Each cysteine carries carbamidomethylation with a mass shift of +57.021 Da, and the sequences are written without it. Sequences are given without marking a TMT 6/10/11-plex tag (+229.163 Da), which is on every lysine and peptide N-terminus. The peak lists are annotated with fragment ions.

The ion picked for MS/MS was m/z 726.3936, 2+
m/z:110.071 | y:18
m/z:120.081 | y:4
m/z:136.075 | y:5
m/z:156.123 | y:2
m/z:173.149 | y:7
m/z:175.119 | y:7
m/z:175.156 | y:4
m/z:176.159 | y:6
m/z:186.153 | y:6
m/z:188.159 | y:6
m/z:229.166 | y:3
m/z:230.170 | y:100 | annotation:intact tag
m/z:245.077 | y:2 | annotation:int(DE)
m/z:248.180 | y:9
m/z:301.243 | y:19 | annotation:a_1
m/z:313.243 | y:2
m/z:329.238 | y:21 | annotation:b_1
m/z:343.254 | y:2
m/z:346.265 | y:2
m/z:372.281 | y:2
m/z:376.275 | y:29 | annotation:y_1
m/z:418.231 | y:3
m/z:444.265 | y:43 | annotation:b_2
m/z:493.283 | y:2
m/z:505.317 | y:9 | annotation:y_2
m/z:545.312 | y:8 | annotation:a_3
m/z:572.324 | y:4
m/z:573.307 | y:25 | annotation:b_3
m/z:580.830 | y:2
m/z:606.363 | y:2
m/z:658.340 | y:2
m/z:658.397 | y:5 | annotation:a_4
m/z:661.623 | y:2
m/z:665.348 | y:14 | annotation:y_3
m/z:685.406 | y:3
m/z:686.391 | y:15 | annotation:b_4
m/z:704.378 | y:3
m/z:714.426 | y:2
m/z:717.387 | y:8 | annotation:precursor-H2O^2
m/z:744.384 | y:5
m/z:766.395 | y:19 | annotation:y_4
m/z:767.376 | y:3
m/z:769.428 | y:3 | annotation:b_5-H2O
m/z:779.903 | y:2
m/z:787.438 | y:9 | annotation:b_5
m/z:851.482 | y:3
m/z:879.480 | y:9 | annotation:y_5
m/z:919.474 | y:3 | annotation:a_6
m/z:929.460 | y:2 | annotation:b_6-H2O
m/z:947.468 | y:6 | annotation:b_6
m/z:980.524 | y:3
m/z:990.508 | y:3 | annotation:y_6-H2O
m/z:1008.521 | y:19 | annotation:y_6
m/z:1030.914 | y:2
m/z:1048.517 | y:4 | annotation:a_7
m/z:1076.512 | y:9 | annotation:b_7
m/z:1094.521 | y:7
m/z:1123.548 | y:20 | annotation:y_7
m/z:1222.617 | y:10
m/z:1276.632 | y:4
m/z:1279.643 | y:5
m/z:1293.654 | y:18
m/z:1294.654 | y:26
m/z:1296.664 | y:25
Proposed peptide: VDELTCEK
Conf.: firm
Modified residues: only the fixed ones
Chemical formula: C56[13C]8H108N12[15N]2O21S
Theoretical neutral mass: 1450.7743 Da
From protein: C-Jun-amino-terminal kinase-interacting protein 4 (Spag9, Q58A65)
Protein positions: 438-445
Organism: Mus musculus

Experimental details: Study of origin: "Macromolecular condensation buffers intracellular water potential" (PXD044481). Sample: Mus musculus. The sample: material: primary lung fibroblasts; tmt channels: control, hypoosmotic, hyperosmotic, low temperature, high temperature (duplicates) mixed in one run. Peptides were generated by digestion with trypsin. These are HCD spectra acquired on Q Exactive.